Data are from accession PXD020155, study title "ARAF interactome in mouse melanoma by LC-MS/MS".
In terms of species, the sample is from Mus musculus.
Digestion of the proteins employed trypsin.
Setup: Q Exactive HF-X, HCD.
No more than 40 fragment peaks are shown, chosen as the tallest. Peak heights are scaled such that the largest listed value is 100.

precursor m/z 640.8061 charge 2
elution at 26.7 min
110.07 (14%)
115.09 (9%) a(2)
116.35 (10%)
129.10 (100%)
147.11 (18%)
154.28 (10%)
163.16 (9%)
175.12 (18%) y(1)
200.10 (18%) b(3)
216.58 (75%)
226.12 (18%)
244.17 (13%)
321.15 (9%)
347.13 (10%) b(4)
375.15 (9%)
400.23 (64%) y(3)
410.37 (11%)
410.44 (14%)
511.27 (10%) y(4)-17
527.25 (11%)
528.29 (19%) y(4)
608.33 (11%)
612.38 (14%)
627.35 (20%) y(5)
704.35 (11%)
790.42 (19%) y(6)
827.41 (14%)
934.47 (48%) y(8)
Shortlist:
  AAGM(ox)GSYVQPQR (prob. 0.99)
Mass error: -0.2 ppm; Share of listed intensity explained: 39%; Bond coverage: 7 of 11; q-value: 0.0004; Stretches of unproven order: A1-G3, G5-S6, P10-Q11